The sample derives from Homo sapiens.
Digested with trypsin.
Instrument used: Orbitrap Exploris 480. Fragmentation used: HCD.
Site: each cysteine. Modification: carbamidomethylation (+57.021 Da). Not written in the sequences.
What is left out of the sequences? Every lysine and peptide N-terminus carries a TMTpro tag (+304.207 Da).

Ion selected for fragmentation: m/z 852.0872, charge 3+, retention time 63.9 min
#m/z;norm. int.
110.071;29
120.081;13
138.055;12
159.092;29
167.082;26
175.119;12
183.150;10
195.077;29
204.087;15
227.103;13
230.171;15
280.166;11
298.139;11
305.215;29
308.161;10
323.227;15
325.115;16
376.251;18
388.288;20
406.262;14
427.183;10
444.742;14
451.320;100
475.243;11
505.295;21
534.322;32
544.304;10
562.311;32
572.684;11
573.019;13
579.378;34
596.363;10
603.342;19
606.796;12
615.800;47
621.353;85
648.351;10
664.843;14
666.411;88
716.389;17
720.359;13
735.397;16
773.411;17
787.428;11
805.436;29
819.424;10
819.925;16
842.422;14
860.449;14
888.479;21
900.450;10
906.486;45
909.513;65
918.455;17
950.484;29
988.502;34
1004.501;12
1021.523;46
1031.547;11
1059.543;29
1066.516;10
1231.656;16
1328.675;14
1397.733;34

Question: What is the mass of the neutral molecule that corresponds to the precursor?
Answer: The m/z less the proton mass (1.00728), all multiplied by 3, is 2553.240 Da.

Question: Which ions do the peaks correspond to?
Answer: y1 at 175.119 | y3 at 475.243 | y5 at 735.397 | y7 at 950.484 | y8 at 1021.523 | y10 at 1231.656 | b1 at 376.251 | b2 at 505.295 | b3 at 562.311 | b5 at 716.389 | b6 at 773.411 | b7 at 860.449 | b8 at 988.502 | b9 at 1059.543 | y8-NH3 at 1004.501 | y12-H3PO4 at 1397.733 | b3-H2O at 544.304 | a3 at 534.322 | a9 at 1031.547 | p-H3PO4+++ at 819.424 | immonium H at 110.071 | immonium F at 120.081 | intact tag at 305.215

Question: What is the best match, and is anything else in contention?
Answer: AEGPGGSQAPS[+79.9663]PIANTFLHYR
Probability: 99%